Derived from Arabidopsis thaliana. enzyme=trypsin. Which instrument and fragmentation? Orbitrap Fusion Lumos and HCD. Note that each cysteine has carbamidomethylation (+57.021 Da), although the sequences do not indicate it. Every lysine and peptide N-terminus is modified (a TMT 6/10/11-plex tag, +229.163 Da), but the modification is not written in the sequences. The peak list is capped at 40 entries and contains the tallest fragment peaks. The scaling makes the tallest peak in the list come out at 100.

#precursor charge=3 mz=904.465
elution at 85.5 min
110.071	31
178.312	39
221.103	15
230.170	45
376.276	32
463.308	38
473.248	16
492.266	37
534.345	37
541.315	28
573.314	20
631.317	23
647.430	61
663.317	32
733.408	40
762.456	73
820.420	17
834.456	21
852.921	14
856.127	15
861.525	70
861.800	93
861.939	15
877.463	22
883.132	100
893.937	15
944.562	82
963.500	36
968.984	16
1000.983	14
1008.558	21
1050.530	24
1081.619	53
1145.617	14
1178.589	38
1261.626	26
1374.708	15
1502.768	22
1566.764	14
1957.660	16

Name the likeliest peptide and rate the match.
FDAGLTESQM(+15.99)IQHM(+15.99)VDLASK
Match probability: 99%

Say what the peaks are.
376.276: y1
463.308: y2
534.345: y3
647.430: y4
762.456: y5
861.525: y6
1008.558: y7
1145.617: y8
573.314: y8++
492.266: b2
733.408: b5
834.456: b6
963.500: b7
1050.530: b8
1178.589: b9
1566.764: b12
944.562: y7-CH4SO
1081.619: y8-CH4SO
541.315: y8-CH4SO++
1261.626: b10-CH4SO
1374.708: b11-CH4SO
1502.768: b12-CH4SO
883.132: precursor-CH4SO+++
110.071: immonium H
230.170: tag ion

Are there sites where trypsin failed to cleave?
Zero missed sites.

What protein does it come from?
Glycine dehydrogenase (decarboxylating) 1, mitochondrial (GLDP1, Q94B78), residues 125 to 144 (not unique: other genes encoding it, 1).